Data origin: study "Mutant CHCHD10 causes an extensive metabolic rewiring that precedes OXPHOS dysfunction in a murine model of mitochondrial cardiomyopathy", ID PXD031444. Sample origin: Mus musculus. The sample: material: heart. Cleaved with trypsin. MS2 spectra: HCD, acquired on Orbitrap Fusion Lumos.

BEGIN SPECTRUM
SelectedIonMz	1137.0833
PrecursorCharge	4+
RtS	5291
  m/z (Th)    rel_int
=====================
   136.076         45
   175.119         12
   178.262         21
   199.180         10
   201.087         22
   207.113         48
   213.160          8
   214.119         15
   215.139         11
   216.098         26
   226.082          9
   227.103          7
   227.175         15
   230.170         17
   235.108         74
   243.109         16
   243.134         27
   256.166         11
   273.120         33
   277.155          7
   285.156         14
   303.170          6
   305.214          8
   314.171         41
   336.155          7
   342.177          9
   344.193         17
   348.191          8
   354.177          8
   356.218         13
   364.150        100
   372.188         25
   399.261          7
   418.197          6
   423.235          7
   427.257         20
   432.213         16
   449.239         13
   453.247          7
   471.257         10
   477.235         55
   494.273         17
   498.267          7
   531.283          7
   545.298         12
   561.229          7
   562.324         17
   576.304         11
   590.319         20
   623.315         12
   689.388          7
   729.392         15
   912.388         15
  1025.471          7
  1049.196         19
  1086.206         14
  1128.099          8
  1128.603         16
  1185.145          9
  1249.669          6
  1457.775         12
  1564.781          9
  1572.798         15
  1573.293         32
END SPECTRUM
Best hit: YAELLVSQGVVNQPEYEEEISK[+304.2071]YDK[+304.2071]IC[+57.0215]EEAFTR, 90%
Cleavages seen: 14 of 32; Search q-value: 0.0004; Protein match: 2-oxoglutarate dehydrogenase complex component E1 (Ogdh, Q60597); Organism: Mus musculus; Neutral mass: 4544.304 Da; Residues whose order the peaks leave open: Y1-A2, S7-I20, S21-Y23, C27-E28, F31-T32
Fragment matches: 364.150 b3, 235.108 b2, 477.235 b4, 207.113 a2, 136.076 immonium Y, 314.171 AEL internal, 273.120 SQG internal, 243.134 EL internal, 216.098 SQ internal, 372.188 VSQG internal, 201.087 AE internal, 590.319 b5, 427.257 AELL internal, 494.273 y4, 562.324 a5, 1128.603 y13²⁺ M+1, 243.109 NQ internal, 214.119 VN internal, 912.388 y7, 1572.798 y10, 227.175 LL internal, 729.392 y9²⁺, 285.156 QGV internal, 449.239 a4, 356.218 ELL internal, 623.315 y5, 175.119 y1, 1457.775 y9, 215.139 EL-CO internal, 256.166 GVV internal, 199.180 LL-CO internal, 342.177 VNQ internal, 305.214 intact tag, 213.160 LV internal, 1128.099 y13²⁺, 1025.471 y8, 423.235 y3, 336.155 a3, 227.103 PE internal, 689.388 b6